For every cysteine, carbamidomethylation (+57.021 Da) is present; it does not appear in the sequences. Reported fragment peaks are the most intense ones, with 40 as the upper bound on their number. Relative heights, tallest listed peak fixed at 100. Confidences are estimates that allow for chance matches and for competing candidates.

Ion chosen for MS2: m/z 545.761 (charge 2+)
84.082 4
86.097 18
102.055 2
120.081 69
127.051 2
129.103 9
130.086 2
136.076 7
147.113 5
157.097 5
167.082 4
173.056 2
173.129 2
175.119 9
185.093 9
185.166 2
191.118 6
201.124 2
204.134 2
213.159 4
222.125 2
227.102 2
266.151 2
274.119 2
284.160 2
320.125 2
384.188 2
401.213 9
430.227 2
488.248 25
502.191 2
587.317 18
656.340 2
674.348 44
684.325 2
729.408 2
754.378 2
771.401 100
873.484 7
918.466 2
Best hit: GDFPSVSPER (almost certain)
Modified residues: none
Chemical formula: C47H71N13O17
Monoisotopic mass: 1089.5091 Da
Matched intensity: 79%
Cleavages seen: 7 of 9
Source protein: Dolichyl-diphosphooligosaccharide--protein glycosyltransferase subunit OST2 (SMACR_00392, A0A8S8ZJ81)
Residues: 174-183
Neutral mass: 1089.507 Da
Residues whose order the peaks leave open: G1-D2, P8-E9
Peak labels:
771.40  y7
120.08  imm. F
674.35  y6
488.25  y4
587.32  y5
185.09  PS internal
401.21  y3
175.12  y1
157.10  PS-CO internal
167.08  PS-H2O internal
918.47  y8
102.06  imm. E
754.38  y7-NH3
384.19  y3-NH3
266.15  PSV-H2O internal
173.06  b2
656.34  y6-H2O
284.16  PSV internal
227.10  PE internal
320.13  b3

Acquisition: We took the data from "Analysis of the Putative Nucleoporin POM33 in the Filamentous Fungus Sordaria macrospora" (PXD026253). This sample is of Sordaria macrospora origin. Sample details: material: mycelium; medium: biomalt maize medium (BMM), liquid; time: 3 days growth; extract: anti-TagRFP-T pulldown, in-gel tryptic digest. Protease: trypsin. MS instrument: Q Exactive HF. Fragments with a clear isotope pattern were recalculated as singly charged ions.